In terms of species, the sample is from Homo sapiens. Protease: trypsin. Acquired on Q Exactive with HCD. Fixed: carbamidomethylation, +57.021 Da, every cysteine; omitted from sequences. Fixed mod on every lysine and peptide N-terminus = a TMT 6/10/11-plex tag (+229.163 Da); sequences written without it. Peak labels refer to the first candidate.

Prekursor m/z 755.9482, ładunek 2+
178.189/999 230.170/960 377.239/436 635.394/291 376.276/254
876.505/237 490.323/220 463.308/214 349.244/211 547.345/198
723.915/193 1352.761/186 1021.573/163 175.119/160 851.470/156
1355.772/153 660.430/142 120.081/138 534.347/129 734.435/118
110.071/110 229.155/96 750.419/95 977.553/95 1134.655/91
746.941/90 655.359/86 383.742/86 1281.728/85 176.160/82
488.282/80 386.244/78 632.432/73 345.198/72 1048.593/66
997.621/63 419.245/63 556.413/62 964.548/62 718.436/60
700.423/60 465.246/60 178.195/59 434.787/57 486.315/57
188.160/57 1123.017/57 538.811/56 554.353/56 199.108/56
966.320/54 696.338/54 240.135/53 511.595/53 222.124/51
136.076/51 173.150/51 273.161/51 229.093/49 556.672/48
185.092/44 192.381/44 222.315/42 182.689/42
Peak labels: y1 (376.276) | y2 (463.308) | y3 (534.347) | y4 (635.394) | y5 (750.419) | y6 (851.470) | y7 (964.548) | y8 (1021.573) | y9 (1134.655) | b1 (377.239) | b2 (490.323) | b3 (547.345) | b4 (660.430) | b6 (876.505) | b7 (977.553) | b8 (1048.593) | a1 (349.244) | a4 (632.432) | precursor-H2O++ (746.941) | imm F (120.081) | whole tag (230.170)
Best candidate: FLGLTDTASK
Confidence in the match: 0.99
Formula: C63[13C]8H117N13[15N]2O20 | Calculated mass: 1509.8808 Da | Share of listed intensity explained: 51% | Protein's organism: Homo sapiens